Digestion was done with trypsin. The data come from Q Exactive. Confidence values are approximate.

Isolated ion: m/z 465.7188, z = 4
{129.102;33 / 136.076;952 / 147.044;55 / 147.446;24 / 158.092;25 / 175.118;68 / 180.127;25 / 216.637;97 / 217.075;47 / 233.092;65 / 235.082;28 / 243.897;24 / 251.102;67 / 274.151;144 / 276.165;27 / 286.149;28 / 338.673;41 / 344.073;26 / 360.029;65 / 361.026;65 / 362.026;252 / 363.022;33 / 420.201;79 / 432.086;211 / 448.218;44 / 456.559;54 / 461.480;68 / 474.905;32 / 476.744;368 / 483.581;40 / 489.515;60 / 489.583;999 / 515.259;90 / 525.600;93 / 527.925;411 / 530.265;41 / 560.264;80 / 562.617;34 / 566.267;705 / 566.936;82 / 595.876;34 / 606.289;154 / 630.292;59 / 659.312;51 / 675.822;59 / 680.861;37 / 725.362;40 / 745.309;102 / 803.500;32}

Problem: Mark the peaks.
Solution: 175.118 is y1 +R, 276.165 is y2 +T, 216.637 is y3(2+) +R, 274.151 is y4(2+) +D, 338.673 is y5(2+) +E, 420.201 is y6(2+) +Y, 476.744 is y7(2+) +I, 606.289 is y10(2+) +SGD, 456.559 is y11(3+) +R, 489.583 is y12(3+) +V, 527.925 is y13(3+) +D, 566.267 is y14(3+) +D, 158.092 is y1-NH3, 530.265 is y4-NH3, 659.312 is y5-NH3, 675.822 is y11-NH3(2+), 725.362 is y12-NH3(2+), 251.102 is a2, 136.076 is Y immonium

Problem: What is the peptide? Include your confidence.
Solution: YDDVRSGDIYEDRTR
Probability: 99%
Alternatives: n/a

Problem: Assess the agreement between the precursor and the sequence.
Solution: The m/z calculates to 465.7184, so the error is +0.8 ppm.

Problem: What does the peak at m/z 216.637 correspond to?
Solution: The peak at m/z 216.637 is y3(2+): the last 3 residues (RTR), charge 2+.